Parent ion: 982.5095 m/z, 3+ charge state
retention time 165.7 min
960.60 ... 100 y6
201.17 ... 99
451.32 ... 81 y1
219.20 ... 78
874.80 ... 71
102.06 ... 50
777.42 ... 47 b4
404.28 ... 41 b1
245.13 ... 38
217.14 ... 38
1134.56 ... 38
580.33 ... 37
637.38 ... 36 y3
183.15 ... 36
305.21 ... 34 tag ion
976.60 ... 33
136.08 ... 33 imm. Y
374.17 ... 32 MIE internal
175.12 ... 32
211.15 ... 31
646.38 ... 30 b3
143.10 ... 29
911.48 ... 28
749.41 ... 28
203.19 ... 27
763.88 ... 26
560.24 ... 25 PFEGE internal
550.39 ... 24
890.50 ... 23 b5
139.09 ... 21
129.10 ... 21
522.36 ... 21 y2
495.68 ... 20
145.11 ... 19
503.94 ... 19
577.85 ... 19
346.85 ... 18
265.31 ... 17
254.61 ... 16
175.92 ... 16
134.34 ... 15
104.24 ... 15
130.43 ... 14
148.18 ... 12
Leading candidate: [iTRAQ8plex]-VNQMIEDYEPFEGEPLLDAK[iTRAQ8plex]
Certainty: highly likely
Other contenders: none found
Modifications: an iTRAQ 8-plex tag on the N-terminus and an iTRAQ 8-plex tag on K20; Molecular formula: C118[13C]14H205N29[15N]2O42S; Calculated mass: 2944.4989 Da; Error: +2.6 ppm; Share of listed intensity explained: 34%; From protein: Putative translation elongation factor EF1B, gamma chain, S-crystallin (Lalb_Chr20g0123761, A0A6A4NZV4); Residues: 395-414; Order not fixed by the main ion series: N2-Q3, E6-E14, P15-L17

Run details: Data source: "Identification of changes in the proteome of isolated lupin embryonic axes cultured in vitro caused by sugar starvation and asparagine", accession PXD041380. Species listed for the study: Lupinus albus and Lupinus mutabilis. Digestion enzyme: trypsin. Acquisition was done on Q Exactive.